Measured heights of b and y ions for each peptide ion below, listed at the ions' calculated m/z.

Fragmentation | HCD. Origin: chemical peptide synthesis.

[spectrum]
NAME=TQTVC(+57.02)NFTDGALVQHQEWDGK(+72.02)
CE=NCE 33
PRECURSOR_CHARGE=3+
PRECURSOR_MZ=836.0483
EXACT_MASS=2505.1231
110.071 = 2050 "y1^2+"
230.114 = 10000 "b2"
331.161 = 3687 "b3"
590.260 = 2922 "b5"
656.320 = 726 "y10^2+"
706.304 = 1770 "y5"
720.349 = 2196 "y12^2+"
828.387 = 2188 "y14^2+"
834.363 = 1865 "y6"
901.921 = 1860 "y15^2+"
971.422 = 3752 "y7"
1099.480 = 2798 "y8"
1198.549 = 2849 "y9"
1311.633 = 2656 "y10"
1439.691 = 2625 "y12"
1554.718 = 1639 "y13"
1655.766 = 1575 "y14"

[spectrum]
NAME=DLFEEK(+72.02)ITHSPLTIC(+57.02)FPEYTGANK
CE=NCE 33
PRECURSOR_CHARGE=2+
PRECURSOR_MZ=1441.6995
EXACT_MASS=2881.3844
147.113 = 833 "y1"
229.118 = 2240 "b2"
261.156 = 3105 "y2"
332.193 = 1334 "y3"
376.187 = 1937 "b3"
389.214 = 5117 "y4"
490.262 = 4832 "y5"
505.229 = 1910 "b4"
634.272 = 2686 "b5"
653.325 = 3293 "y6"
782.368 = 890 "y7"
834.388 = 3918 "b6"
879.421 = 10000 "y8"
947.472 = 983 "b7"
1026.489 = 4050 "y9"
1048.520 = 967 "b8"
1185.579 = 2297 "b9"
1272.611 = 6538 "b10"
1482.747 = 1498 "b12"
1696.879 = 922 "b14"
1856.910 = 1729 "b15"

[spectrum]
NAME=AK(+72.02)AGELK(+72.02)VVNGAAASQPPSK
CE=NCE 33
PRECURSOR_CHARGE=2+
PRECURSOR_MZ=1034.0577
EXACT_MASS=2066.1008
147.113 = 510 "y1"
234.145 = 225 "y2"
272.160 = 2391 "b2"
331.198 = 1042 "y3"
343.198 = 1317 "b3"
400.219 = 269 "b4"
428.250 = 10000 "y4"
529.262 = 694 "b5"
556.309 = 370 "y5"
613.330 = 245 "y13^2+"
642.346 = 815 "b6"
643.341 = 957 "y6"
714.378 = 691 "y7"
785.415 = 372 "y8"
842.462 = 436 "b7"
856.452 = 274 "y9"
913.474 = 919 "y10"
917.489 = 604 "b18^2+"
941.530 = 544 "b8"
1027.517 = 1320 "y11"
1126.585 = 1296 "y12"
1225.654 = 1190 "y13"
1425.770 = 259 "y14"

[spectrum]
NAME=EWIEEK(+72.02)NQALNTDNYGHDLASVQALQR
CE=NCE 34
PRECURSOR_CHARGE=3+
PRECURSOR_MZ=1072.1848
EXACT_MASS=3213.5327
175.119 = 5674 "y1"
303.178 = 2360 "y2"
316.129 = 10000 "b2"
416.262 = 1130 "y3"
429.213 = 1511 "b3"
487.299 = 3020 "y4"
558.256 = 591 "b4"
615.357 = 3855 "y5"
619.336 = 1342 "y11^2+"
687.298 = 590 "b5"
714.426 = 1711 "y6"
786.400 = 706 "y14^2+"
801.458 = 5171 "y7"
843.913 = 666 "y15^2+"
872.495 = 5186 "y8"
894.437 = 1171 "y16^2+"
951.459 = 2871 "y17^2+"
985.579 = 5454 "y9"
1001.457 = 1016 "b7"
1008.001 = 1490 "y18^2+"
1043.519 = 2117 "y19^2+"
1100.606 = 5371 "y10"
1107.549 = 1249 "y20^2+"
1164.570 = 1633 "y21^2+"
1237.665 = 2727 "y11"
1264.628 = 814 "y22^2+"
1294.686 = 6387 "y12"
1329.149 = 591 "y23^2+"
1393.671 = 701 "y24^2+"
1457.750 = 981 "y13"
1571.792 = 1962 "y14"
1686.819 = 781 "y15"
1787.867 = 644 "y16"
1901.910 = 962 "y17"

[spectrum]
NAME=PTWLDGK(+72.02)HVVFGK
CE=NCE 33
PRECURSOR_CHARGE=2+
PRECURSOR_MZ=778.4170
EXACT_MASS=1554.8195
147.113 = 3750 "y1"
204.134 = 7681 "y2"
351.203 = 8140 "y3"
450.271 = 3921 "y4"
472.272 = 1371 "y8^2+"
529.785 = 1201 "y9^2+"
549.340 = 2130 "y5"
586.327 = 1182 "y10^2+"
679.367 = 1736 "y11^2+"
686.398 = 3518 "y6"
705.364 = 1164 "b12^2+"
886.515 = 1788 "y7"
943.536 = 4612 "y8"
1058.563 = 10000 "y9"
1171.647 = 6880 "y10"
1357.726 = 1027 "y11"
1409.721 = 478 "b12"

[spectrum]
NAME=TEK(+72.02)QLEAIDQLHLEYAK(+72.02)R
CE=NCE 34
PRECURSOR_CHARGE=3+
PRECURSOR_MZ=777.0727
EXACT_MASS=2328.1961
175.119 = 2389 "y1"
231.098 = 2223 "b2"
375.235 = 777 "y2"
431.214 = 4197 "b3"
446.272 = 1683 "y3"
494.764 = 2507 "y7^2+"
551.306 = 378 "y8^2+"
559.272 = 773 "b4"
609.336 = 2874 "y4"
615.336 = 809 "y9^2+"
671.348 = 172 "b11^2+"
672.356 = 467 "b5"
672.849 = 2096 "y10^2+"
729.391 = 1924 "y11^2+"
738.378 = 5225 "y5"
764.910 = 3801 "y12^2+"
801.399 = 105 "b6"
829.431 = 3337 "y13^2+"
851.462 = 6597 "y6"
872.436 = 195 "b7"
885.973 = 4722 "y14^2+"
942.473 = 1449 "b15^2+"
950.002 = 1350 "y15^2+"
988.521 = 10000 "y7"
1050.060 = 972 "y16^2+"
1101.605 = 3091 "y8"
1229.664 = 2115 "y9"
1344.691 = 4512 "y10"
1457.775 = 1227 "y11"
1528.812 = 1189 "y12"
1657.854 = 793 "y13"
1770.938 = 359 "y14"

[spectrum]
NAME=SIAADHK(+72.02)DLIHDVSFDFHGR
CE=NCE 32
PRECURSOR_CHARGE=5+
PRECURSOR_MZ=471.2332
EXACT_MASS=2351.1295
175.119 = 2155 "y1"
185.103 = 4475 "y3^2+"
201.123 = 8750 "b2"
232.140 = 4717 "y2"
258.638 = 10000 "y4^2+"
272.160 = 467 "b3"
316.151 = 873 "y5^2+"
343.198 = 230 "b4"
369.199 = 3809 "y3"
389.685 = 398 "y6^2+"
398.203 = 389 "b7^2+"
406.188 = 3486 "y10^3+"
433.201 = 948 "y7^2+"
443.883 = 112 "y11^3+"
455.717 = 57 "b8^2+"
458.225 = 137 "b5"
481.577 = 612 "y12^3+"
482.735 = 538 "y8^2+"
512.259 = 261 "b9^2+"
516.268 = 1531 "y4"
519.920 = 270 "y13^3+"
540.249 = 1581 "y9^2+"
586.625 = 806 "y14^3+"
595.283 = 1785 "b6"
608.778 = 3101 "y10^2+"
631.295 = 1753 "y5"
632.311 = 2085 "y15^3+"
665.320 = 331 "y11^2+"
670.654 = 189 "y16^3+"
694.333 = 422 "y17^3+"
718.012 = 212 "y18^3+"
778.363 = 523 "y6"
779.376 = 140 "y13^2+"
787.894 = 168 "b14^2+"
795.400 = 648 "b7"
865.395 = 1876 "y7"
879.434 = 253 "y14^2+"
947.963 = 52 "y15^2+"
964.464 = 338 "y8"
1079.490 = 643 "y9"
1216.549 = 42 "y10"
1329.633 = 34 "y11"

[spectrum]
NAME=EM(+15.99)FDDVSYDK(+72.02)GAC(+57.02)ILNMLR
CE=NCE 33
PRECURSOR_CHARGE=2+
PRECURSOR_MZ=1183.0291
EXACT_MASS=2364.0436
175.119 = 10000 "y1"
277.085 = 8589 "b2"
288.203 = 4949 "y2"
419.243 = 4373 "y3"
424.154 = 810 "b3"
533.286 = 7812 "y4"
539.181 = 1295 "b4"
646.370 = 6763 "y5"
654.208 = 1942 "b5"
759.455 = 3394 "y6"
840.308 = 1075 "b7"
1047.544 = 4368 "y9"

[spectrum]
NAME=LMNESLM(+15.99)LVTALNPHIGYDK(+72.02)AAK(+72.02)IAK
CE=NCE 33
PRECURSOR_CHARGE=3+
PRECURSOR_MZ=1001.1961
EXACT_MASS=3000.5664
147.113 = 2257 "y1"
218.150 = 2717 "y2"
245.132 = 3052 "b2"
331.234 = 1824 "y3"
359.175 = 2532 "b3"
488.217 = 1459 "b4"
531.350 = 1970 "y4"
575.249 = 851 "b5"
602.387 = 1338 "y5"
673.424 = 917 "y6"
729.901 = 2612 "y12^2+"
778.428 = 8252 "y13^2+"
835.369 = 670 "b7"
873.540 = 2202 "y7"
927.510 = 743 "y16^2+"
978.033 = 4443 "y17^2+"
988.567 = 1064 "y8"
1027.568 = 2722 "y18^2+"
1084.110 = 2067 "y19^2+"
1151.631 = 958 "y9"
1157.627 = 3193 "y20^2+"
1208.652 = 10000 "y10"
1214.169 = 765 "y21^2+"
1321.736 = 3865 "y11"
1458.795 = 1901 "y12"
1555.848 = 8677 "y13"
1669.891 = 1357 "y14"
1782.975 = 764 "y15"
1854.012 = 979 "y16"

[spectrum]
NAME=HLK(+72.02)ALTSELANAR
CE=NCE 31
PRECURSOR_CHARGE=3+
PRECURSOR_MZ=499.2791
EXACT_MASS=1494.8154
175.119 = 10000 "y1"
216.122 = 377 "y4^2+"
246.156 = 1631 "y2"
251.150 = 799 "b2"
272.664 = 305 "y5^2+"
318.197 = 666 "b5^2+"
360.199 = 3071 "y3"
368.721 = 1807 "b6^2+"
412.237 = 2301 "b7^2+"
431.236 = 7881 "y4"
451.266 = 3845 "b3"
522.303 = 7021 "b4"
544.320 = 7119 "y5"
635.388 = 2131 "b5"
661.359 = 190 "b12^2+"
673.363 = 3379 "y6"
736.435 = 2250 "b6"
760.395 = 2358 "y7"
823.467 = 1415 "b7"
861.442 = 1957 "y8"
952.510 = 1993 "b8"

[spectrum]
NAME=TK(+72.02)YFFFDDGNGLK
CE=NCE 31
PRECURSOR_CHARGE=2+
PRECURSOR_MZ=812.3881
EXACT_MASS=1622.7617
147.113 = 427 "y1"
302.171 = 10000 "b2"
317.218 = 621 "y3"
431.261 = 595 "y4"
465.234 = 3813 "b3"
488.283 = 2020 "y5"
603.310 = 1199 "y6"
612.303 = 464 "b4"
718.337 = 310 "y7"
865.405 = 1420 "y8"
1012.473 = 2571 "y9"
1159.542 = 1757 "y10"
1322.605 = 2168 "y11"

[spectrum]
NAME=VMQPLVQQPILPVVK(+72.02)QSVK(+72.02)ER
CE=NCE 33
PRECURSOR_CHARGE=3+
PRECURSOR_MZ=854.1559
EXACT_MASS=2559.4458
175.119 = 5640 "y1"
231.116 = 1415 "b2"
302.177 = 1656 "y4^2+"
304.162 = 1270 "y2"
359.175 = 1077 "b3"
504.278 = 1971 "y3"
603.346 = 1230 "y4"
657.375 = 1969 "y10^2+"
668.380 = 3032 "b6"
690.378 = 5371 "y5"
796.439 = 1565 "b7"
818.437 = 5356 "y6"
924.497 = 3875 "b8"
1018.553 = 5166 "y7"
1117.621 = 3210 "y8"
1313.742 = 10000 "y10"
1636.963 = 1497 "y13"